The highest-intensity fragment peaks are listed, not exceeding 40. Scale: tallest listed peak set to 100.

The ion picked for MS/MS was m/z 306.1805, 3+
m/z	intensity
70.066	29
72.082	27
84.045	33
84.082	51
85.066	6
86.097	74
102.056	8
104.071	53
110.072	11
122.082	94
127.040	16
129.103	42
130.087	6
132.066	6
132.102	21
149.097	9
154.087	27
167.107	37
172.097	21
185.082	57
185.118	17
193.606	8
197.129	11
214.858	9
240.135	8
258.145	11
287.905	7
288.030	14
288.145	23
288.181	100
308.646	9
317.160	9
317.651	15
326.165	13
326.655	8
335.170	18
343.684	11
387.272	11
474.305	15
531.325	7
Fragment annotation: imm(V) at 72.08 | imm(E-H2O) at 84.05 | imm(K-NH3) at 84.08 | imm(L/I) at 86.10 | imm(E) at 102.06 | y1 at 132.10 | b3^2 at 193.61 | b2-H2O at 240.14 | b2 at 258.15 | b6-NH3^2 at 335.17 | b6^2 at 343.68 | y3 at 387.27 | y4 at 474.31 | y5 at 531.33
Peptide: KEQGSRVL
Probability: 99%
Other possibilities: none
Elemental formula: C38H69N13O13
Monoisotopic mass: 915.5138 Da
Error: +6.4 ppm
Cleavages seen: 6 of 7
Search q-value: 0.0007
Measured neutral mass: 915.520 Da
Order taken from the database: K1-E2

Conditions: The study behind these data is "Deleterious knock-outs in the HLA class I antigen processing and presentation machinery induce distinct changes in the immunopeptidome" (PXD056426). Sample source (organism): Homo sapiens. Sample conditions: strain: HAP1; material: cultured cells; extract: HLA class I immunopeptides (W6/32 immunoprecipitation). Take into account that no protease digestion was applied to these peptides. Tandem mass spectra were obtained on Q Exactive HF by means of HCD fragmentation.